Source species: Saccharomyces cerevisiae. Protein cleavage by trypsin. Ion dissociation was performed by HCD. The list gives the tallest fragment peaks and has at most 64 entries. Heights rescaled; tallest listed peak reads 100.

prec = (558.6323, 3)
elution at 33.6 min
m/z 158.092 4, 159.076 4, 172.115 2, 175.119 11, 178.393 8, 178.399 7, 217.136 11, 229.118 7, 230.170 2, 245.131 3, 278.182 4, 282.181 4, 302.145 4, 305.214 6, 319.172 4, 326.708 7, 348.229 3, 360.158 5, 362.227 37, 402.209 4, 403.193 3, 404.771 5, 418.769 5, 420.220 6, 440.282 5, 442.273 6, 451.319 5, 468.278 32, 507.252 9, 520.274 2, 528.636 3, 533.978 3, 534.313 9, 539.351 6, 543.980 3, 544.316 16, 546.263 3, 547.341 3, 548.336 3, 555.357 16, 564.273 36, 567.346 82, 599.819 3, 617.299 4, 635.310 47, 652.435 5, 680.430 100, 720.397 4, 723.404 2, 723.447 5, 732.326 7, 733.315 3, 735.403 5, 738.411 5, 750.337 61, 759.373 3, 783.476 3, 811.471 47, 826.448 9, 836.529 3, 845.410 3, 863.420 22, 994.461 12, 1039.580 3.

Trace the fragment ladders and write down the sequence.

Precursor m/z 558.6323, charge 3+, neutral mass 1672.875 Da.

y series | from C-terminus | start H2O + H+ (19.018):
y1 175.119: +156.101 = R
y3 319.172: +144.053 = a gap that fits G + S (order open)
y4 420.220: +101.048 = T
y5 507.252: +87.032 = S
y6 564.273: +57.021 = G
y7 635.310: +71.037 = A
y8 750.337: +115.027 = D
y9 863.420: +113.083 = L/I
y10 994.461: +131.041 = M
MH+ exceeds the last y ion by 679.42, corresponding to an unread stretch

b series from the N-terminal end, starting value H+ (1.007):
b1 468.278: +467.271 = Y with the terminal +304.21
b2 567.346: +99.068 = V
b3 680.430: +113.084 = L/I
b4 811.471: +131.041 = M
b6 1039.580: +228.109 = a gap that fits D + L/I, or E + V, or M + P (order open)

Result: (+304.21)-YVLMLDAGST(144.053 Da)R, incomplete where a mass is shown. Any L could be I.

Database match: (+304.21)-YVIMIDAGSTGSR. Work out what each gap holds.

144.053: GS, 144.053 by calculation
Calculated mass 1672.878 Da; observed 1672.875 Da.

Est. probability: 99%
Fragment assignments: 175.119 [y1 +R], 319.172 [y3 +GS], 420.220 [y4 +T], 507.252 [y5 +S], 564.273 [y6 +G], 635.310 [y7 +A], 750.337 [y8 +D], 863.420 [y9 +I], 994.461 [y10 +M], 468.278 [b1 +(+304.21)-Y], 567.346 [b2 +V], 680.430 [b3 +I], 811.471 [b4 +M], 1039.580 [b6 +ID], 158.092 [y1-NH3], 302.145 [y3-NH3], 402.209 [y4-H2O], 403.193 [y4-NH3], 546.263 [y6-H2O], 617.299 [y7-H2O], 732.326 [y8-H2O], 733.315 [y8-NH3], 845.410 [y9-H2O], 440.282 [a1], 539.351 [a2], 652.435 [a3], 783.476 [a4], 159.076 [internal-TG], 217.136 [internal-IM-CO], 229.118 [internal-ID], 245.131 [internal-IM], 360.158 [internal-MID], 305.214 [whole tag]